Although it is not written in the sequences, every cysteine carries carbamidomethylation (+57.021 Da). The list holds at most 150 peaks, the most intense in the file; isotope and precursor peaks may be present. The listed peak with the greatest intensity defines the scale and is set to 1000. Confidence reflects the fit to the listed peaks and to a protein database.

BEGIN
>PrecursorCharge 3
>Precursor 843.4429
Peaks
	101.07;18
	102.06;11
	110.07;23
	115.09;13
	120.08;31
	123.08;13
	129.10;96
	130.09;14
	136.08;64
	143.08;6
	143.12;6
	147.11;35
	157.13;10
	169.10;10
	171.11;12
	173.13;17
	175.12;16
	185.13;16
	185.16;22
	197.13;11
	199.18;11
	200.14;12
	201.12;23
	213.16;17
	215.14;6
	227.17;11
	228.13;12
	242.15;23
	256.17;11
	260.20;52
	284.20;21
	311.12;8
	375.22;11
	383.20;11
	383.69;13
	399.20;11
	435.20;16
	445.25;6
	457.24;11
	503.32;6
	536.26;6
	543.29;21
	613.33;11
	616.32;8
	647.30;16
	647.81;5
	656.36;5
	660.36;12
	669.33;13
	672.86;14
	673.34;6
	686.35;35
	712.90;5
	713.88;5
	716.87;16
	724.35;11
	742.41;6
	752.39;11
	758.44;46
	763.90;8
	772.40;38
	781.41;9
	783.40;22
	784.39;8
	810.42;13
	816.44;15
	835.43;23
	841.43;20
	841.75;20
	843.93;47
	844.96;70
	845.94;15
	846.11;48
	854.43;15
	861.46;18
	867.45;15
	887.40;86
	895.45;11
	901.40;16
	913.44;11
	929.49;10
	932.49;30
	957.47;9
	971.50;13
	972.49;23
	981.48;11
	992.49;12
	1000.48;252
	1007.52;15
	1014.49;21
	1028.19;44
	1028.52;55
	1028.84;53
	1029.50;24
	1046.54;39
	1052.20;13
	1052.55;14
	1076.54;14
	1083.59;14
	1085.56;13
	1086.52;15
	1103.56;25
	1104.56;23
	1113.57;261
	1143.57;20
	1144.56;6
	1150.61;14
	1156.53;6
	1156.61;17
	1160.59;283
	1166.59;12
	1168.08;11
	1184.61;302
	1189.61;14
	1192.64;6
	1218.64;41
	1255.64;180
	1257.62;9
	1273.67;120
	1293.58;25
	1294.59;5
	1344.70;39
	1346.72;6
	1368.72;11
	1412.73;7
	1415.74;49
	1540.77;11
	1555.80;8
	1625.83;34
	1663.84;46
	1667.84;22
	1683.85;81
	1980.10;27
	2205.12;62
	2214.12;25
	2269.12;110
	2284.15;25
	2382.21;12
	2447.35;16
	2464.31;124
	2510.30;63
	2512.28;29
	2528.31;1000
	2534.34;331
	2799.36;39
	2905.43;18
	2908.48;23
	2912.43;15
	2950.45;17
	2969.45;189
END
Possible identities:
#1 M(ox)RYVASYLLAALGGNSSPSAKDIK, confident
Mods: oxidation on M1 | Calculated monoisotopic mass: 2527.3105 Da | Error: -1.4 ppm | Share of listed intensity explained: 59% | Backbone bonds with an ion: 16 of 23 | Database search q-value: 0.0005 | Observed mass: 2527.307 Da | Order not fixed by the main ion series: M1-S6, P18-A20
Peak annotations:
ion	m/z
y1	147.11
y2	260.20
y3	375.22
y4	503.32
y7	758.44
y9	932.49
y10	1046.54
y11	1103.56
y12	1160.59
y13	1273.67
y14	1344.70
y14++	672.86
y15	1415.74
b6	724.35
b7	887.40
b8	1000.48
b9	1113.57
b10	1184.61
b11	1255.64
b12	1368.72
b16	1683.85
b22	2269.12
b23	2382.21
y1-H2O	129.10
y1-NH3	130.09
y11-H2O	1085.56
y11-H2O++	543.29
y12-NH3	1143.57
b7-H2O++	435.20
b10-H2O	1166.59
b22-CH4SO	2205.12
a8	972.49
a10	1156.61
precursor	2528.31
internal-AA-CO	115.09
internal-AA	143.08
internal-VA-CO	143.12
internal-LA-CO	157.13
internal-VA	171.11
internal-LA	185.13
internal-LL-CO	199.18
internal-AK	200.14
internal-LL	227.17
internal-LGG	228.13
internal-ALG	242.15
internal-LAA	256.17
Y immonium	136.08
y11 M+1	1104.56

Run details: The study covers Homo sapiens and Mus musculus. Proteins were subjected to digestion with trypsin. Charge deconvolution was applied to those fragments whose charge was readable.